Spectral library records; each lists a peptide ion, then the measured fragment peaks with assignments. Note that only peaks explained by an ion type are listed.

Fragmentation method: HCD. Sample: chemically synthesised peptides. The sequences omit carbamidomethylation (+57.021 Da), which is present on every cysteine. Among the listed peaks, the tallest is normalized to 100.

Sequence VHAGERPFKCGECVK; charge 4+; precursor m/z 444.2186
110.072: 4 (H immonium)
129.103: 10 (y1-H2O)
130.087: 3 (y1-NH3)
133.043: 2 (C(cam) immonium)
147.113: 4 (y1)
209.103: 1 (int. HA)
209.140: 6 (a2)
237.135: 23 (b2)
308.172: 2 (b3)
325.672: 2 (b6²⁺)
376.657: 6 (y6²⁺)
394.866: 2 (b10³⁺)
406.212: 3 (y3)
414.210: 2 (int. AGER)
419.452: 100 (y14⁴⁺)
419.702: 79 (y14⁴⁺+i)
439.717: 5 (p-H2O⁴⁺)
439.965: 6 (p-NH3⁴⁺)
440.216: 5 (p-NH3⁴⁺+i)
440.706: 2 (y7²⁺)
447.732: 2 (b8²⁺)
489.568: 9 (y12³⁺)
510.229: 3 (b13³⁺)
511.780: 3 (b9²⁺)
513.247: 97 (y13³⁺)
535.254: 2 (y4)
543.254: 1 (b14³⁺)
543.588: 2 (b14³⁺+i)
558.933: 48 (y14³⁺)
562.765: 5 (y9²⁺)
592.277: 8 (y5)
733.849: 5 (y12²⁺)
752.307: 5 (y6)
769.367: 2 (y13²⁺)
Probability: 0.99

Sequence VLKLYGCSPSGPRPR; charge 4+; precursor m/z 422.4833
133.043: 4 (C(cam) immonium)
136.076: 8 (Y immonium)
175.119: 7 (y1)
185.165: 26 (a2)
213.160: 10 (b2)
242.186: 14 (int. LK)
256.149: 4 (y7³⁺)
355.270: 5 (int. LKL)
383.720: 39 (y7²⁺)
427.236: 40 (y8²⁺)
492.258: 100 (y13³⁺)
507.251: 20 (y9²⁺)
529.953: 86 (y14³⁺)
535.762: 45 (y10²⁺)
617.293: 64 (y11²⁺)
673.836: 98 (y12²⁺)
Probability: 0.98

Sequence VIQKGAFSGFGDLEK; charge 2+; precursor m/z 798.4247
101.071: 7 (Q immonium)
129.102: 20 (y1-H2O)
147.113: 14 (y1)
185.165: 20 (a2)
213.160: 16 (b2)
242.149: 5 (int. IQ)
257.160: 15 (int. QK)
258.145: 7 (y2-H2O)
276.155: 8 (y2)
341.218: 27 (b3)
389.240: 13 (y3)
469.314: 6 (b4)
526.334: 7 (b5)
561.289: 5 (y5)
597.374: 15 (b6)
628.320: 31 (y12²⁺)
683.343: 27 (y13-H2O²⁺)
683.837: 34 (y13-NH3²⁺)
692.349: 48 (y13²⁺)
744.443: 7 (b7)
748.890: 17 (y14²⁺)
765.382: 13 (y7)
789.423: 22 (p-H2O²⁺)
831.472: 4 (b8)
852.411: 24 (y8)
999.475: 24 (y9)
1070.514: 15 (y10)
1109.524: 5 (y11-H2O)
1127.536: 100 (y11)
1207.616: 13 (b12)
1255.633: 32 (y12)
1320.696: 5 (b13)
1366.679: 6 (y13-NH3)
1383.697: 10 (y13)
Probability: 0.99

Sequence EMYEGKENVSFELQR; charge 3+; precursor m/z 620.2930
120.081: 13 (F immonium)
136.076: 33 (Y immonium)
175.119: 7 (y1)
186.124: 5 (int. GK)
207.113: 8 (int. SF-CO)
233.096: 33 (a2)
235.108: 5 (int. SF)
243.080: 7 (b2-H2O)
261.090: 18 (b2)
293.113: 16 (int. YE)
303.177: 10 (y2)
346.690: 12 (y5²⁺)
390.206: 8 (y6²⁺)
406.144: 14 (b3-H2O)
416.262: 29 (y3)
424.154: 3 (b3)
429.210: 6 (int. GKEN)
482.198: 5 (b8-H2O²⁺)
528.281: 5 (y4-NH3)
531.732: 9 (b9-H2O²⁺)
533.599: 6 (y13³⁺)
535.187: 8 (b4-H2O)
545.304: 49 (y4)
575.248: 9 (b10-H2O²⁺)
625.332: 4 (y10²⁺)
644.836: 4 (y11-H2O²⁺)
645.329: 8 (y11-NH3²⁺)
653.841: 61 (y11²⁺)
692.373: 69 (y5)
709.359: 15 (y12-H2O²⁺)
718.362: 36 (y12²⁺)
761.395: 5 (y6-H2O)
779.405: 100 (y6)
791.384: 9 (y13-NH3²⁺)
799.894: 97 (y13²⁺)
849.346: 5 (b7-H2O)
865.414: 5 (y14²⁺)
878.474: 6 (y7)
963.388: 36 (b8-H2O)
981.398: 7 (b8)
992.517: 5 (y8)
1062.456: 8 (b9-H2O)
1121.562: 5 (y9)
1149.489: 5 (b10-H2O)
Probability: 0.99

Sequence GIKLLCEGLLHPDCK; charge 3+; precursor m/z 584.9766
110.072: 13 (H immonium)
129.103: 80 (y1-H2O)
143.118: 26 (a2)
147.113: 6 (y1)
171.113: 9 (b2)
289.134: 4 (y2-H2O)
299.208: 8 (b3)
307.144: 89 (y2)
328.645: 18 (y5²⁺)
385.187: 9 (y6²⁺)
394.282: 10 (b4-H2O)
412.293: 31 (b4)
422.170: 4 (y3)
470.239: 13 (y8²⁺)
519.224: 71 (y4)
525.378: 13 (b5)
528.275: 100 (y13³⁺)
534.762: 5 (y9²⁺)
565.970: 6 (y14³⁺)
566.300: 7 (y14³⁺+i)
578.975: 12 (p-H2O³⁺)
579.307: 16 (p-NH3³⁺)
614.777: 39 (y10²⁺)
617.853: 32 (b11²⁺)
638.271: 7 (y5-H2O)
656.284: 24 (y5)
671.319: 59 (y11²⁺)
723.894: 72 (b13²⁺)
727.861: 64 (y12²⁺)
769.367: 11 (y6)
791.909: 33 (y13²⁺)
803.906: 5 (b14²⁺)
814.453: 6 (b7)
871.471: 7 (b8)
939.471: 5 (y8)
984.559: 9 (b9)
1097.642: 10 (b10)
Probability: 0.99